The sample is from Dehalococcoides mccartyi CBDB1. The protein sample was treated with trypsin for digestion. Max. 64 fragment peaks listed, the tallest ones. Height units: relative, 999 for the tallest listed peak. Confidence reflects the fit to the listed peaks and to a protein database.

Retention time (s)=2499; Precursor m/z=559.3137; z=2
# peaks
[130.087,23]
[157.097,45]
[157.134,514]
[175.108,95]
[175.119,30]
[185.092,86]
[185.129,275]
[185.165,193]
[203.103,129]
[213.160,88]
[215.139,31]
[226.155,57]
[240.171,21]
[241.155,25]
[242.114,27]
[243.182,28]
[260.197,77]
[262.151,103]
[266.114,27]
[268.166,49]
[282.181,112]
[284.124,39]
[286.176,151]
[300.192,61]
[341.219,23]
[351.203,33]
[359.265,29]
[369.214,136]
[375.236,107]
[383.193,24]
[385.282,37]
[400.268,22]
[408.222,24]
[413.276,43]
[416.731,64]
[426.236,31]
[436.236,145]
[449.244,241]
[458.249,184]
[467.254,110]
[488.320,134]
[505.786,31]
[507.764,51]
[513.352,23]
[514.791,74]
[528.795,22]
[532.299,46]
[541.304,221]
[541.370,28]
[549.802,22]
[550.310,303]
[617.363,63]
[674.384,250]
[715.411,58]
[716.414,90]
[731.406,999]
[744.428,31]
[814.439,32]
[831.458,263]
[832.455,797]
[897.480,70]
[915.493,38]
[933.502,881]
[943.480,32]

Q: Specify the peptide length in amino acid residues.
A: Peptide length = 11 residues.

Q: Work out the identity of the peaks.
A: y1 175.12, y2 262.15, y3 375.24, y4 488.32, y5 617.36, y6 674.38, y7 731.41, y8 832.46, y8^2+ 416.73, y9 933.50, y9^2+ 467.25, b2 185.13, b3 286.18, y8-18 814.44, y8-17^2+ 408.22, y9-18 915.49, y9-18^2+ 458.25, y10-18^2+ 514.79, b3-18 268.17, b4-18 369.21, b5-18 426.24, a2 157.13, precursor-18^2+ 550.31, int TT-28 175.11, int TT-18 185.09, int TT 203.10, int LT 215.14

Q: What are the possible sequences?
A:
1. ALTTGGEIISR - firm, 99%

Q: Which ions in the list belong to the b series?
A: b2 and b3.